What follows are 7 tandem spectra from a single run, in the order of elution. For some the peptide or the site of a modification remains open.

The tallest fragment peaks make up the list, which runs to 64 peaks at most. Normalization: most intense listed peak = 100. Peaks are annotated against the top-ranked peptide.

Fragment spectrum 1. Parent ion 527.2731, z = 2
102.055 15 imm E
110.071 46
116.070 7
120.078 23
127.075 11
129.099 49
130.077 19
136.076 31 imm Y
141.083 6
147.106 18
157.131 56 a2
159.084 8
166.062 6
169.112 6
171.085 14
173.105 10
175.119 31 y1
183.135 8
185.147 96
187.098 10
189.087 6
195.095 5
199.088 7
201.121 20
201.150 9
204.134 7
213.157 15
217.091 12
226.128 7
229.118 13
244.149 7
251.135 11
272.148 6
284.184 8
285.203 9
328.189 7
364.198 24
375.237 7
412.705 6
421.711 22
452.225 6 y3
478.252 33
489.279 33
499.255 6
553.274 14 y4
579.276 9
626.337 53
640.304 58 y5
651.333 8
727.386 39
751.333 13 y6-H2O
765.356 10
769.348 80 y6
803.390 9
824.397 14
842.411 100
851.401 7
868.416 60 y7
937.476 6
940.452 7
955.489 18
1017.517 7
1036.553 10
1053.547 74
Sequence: ALVESTYNR at M+1
Confidence: firm
Next best: n/a
Mods: none | Residues whose order the peaks leave open: A1-L2, Y7-N8

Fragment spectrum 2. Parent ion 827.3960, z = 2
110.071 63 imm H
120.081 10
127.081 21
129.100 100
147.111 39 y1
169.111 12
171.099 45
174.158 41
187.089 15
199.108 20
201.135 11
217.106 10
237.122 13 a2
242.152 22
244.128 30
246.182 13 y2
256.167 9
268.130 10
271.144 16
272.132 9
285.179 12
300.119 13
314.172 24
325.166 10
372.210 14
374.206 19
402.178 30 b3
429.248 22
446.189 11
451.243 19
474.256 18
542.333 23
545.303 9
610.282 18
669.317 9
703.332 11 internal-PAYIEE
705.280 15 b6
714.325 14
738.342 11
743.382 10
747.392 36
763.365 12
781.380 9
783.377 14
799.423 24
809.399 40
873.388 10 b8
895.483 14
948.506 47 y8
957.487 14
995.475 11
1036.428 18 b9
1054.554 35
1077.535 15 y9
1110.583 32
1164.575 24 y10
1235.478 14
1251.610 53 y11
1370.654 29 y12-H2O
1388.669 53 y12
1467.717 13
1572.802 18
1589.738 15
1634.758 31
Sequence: TYHSSEPAYIEEVK at M+1
Confidence: firm
Next best: n/a
Mods: none | Residues whose order the peaks leave open: T1-Y2, P7-A8, I10-E12

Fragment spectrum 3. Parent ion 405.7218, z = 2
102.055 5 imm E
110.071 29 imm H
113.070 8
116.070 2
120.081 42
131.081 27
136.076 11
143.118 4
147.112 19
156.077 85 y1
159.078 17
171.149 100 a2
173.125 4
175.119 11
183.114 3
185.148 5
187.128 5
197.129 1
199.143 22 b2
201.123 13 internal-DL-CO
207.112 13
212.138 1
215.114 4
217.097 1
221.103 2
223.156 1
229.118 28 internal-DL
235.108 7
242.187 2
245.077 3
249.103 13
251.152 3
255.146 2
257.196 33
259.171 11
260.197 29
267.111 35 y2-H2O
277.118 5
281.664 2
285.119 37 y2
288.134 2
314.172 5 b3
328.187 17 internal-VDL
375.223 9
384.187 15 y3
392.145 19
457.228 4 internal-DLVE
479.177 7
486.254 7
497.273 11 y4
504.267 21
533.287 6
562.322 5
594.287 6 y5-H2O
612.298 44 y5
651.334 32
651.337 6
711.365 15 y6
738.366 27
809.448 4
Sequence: VVDLVEH
Confidence: firm
Next best: n/a
Mods: none | Residues whose order the peaks leave open: none

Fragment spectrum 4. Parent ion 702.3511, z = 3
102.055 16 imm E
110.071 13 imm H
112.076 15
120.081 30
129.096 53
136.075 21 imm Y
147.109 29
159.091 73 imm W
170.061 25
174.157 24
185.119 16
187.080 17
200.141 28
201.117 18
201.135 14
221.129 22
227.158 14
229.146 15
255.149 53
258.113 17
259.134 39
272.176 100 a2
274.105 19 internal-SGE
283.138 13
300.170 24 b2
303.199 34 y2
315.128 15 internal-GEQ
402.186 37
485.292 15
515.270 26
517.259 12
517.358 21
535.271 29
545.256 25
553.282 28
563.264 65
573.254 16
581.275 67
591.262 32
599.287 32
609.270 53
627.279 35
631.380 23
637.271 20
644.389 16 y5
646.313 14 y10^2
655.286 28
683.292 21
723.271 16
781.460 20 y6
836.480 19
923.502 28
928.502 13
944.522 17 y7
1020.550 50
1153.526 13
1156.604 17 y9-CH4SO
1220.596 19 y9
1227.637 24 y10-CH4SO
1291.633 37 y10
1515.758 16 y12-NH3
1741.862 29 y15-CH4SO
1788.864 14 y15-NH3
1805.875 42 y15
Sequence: WLSGEQLAEM[Oxidation]YHELVK[Formyl]K
Confidence: tentative
Next best: n/a

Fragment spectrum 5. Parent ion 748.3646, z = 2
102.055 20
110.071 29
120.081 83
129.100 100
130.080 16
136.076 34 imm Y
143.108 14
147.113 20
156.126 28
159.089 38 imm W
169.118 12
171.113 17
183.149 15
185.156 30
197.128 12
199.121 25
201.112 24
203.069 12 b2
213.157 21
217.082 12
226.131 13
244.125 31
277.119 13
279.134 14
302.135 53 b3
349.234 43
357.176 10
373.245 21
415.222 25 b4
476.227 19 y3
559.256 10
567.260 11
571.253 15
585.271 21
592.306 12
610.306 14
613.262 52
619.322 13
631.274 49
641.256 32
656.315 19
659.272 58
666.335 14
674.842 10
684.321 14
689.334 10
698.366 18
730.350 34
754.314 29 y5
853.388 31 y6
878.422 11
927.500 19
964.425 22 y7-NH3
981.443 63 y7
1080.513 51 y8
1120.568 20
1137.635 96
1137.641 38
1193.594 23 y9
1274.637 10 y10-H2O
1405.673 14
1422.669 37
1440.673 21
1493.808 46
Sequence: SDVLVQVYDWDR at M+1
Confidence: firm
Next best: n/a
Mods: none | Residues whose order the peaks leave open: S1-D2, Y8-D9, W10-R12

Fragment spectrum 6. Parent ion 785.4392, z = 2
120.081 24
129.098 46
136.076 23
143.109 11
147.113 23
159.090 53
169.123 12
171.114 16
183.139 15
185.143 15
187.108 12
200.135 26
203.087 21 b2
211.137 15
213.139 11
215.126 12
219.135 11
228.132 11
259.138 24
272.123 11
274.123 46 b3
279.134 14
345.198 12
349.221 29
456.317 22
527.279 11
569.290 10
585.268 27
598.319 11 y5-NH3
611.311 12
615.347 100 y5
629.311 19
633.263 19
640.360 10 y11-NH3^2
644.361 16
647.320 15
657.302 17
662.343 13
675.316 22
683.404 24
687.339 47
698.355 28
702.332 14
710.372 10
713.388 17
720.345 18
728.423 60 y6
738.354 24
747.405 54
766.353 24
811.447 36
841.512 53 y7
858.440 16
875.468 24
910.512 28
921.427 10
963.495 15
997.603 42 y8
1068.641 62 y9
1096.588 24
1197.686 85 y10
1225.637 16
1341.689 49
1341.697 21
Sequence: MAAVEAK[Formyl]LLPETLR
Confidence: good
Next best: n/a
Mods: formylation on K7 | Residues whose order the peaks leave open: M1-A2, P10-R14

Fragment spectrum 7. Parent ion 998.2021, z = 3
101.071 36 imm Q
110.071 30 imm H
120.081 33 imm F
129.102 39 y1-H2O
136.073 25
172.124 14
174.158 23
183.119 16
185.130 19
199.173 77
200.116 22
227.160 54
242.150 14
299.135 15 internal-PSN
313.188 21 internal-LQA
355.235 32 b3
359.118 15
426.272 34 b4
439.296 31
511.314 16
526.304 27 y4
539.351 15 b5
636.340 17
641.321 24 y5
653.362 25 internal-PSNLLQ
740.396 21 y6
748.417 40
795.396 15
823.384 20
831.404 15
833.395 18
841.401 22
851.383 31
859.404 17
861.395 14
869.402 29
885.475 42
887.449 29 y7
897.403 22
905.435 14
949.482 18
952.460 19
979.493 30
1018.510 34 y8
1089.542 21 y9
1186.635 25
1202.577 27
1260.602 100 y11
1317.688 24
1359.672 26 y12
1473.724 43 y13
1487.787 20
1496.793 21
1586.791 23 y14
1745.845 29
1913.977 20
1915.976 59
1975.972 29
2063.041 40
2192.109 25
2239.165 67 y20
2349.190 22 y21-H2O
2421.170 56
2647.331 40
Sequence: LLQALSQPSNLLQLNVGNAMFVDEHLK
Confidence: firm
Next best: n/a
Mods: none | Residues whose order the peaks leave open: L1-Q3, S6-Q7, P8-Q13, G17-N18, E24-K27

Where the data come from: Cleavage enzyme: trypsin.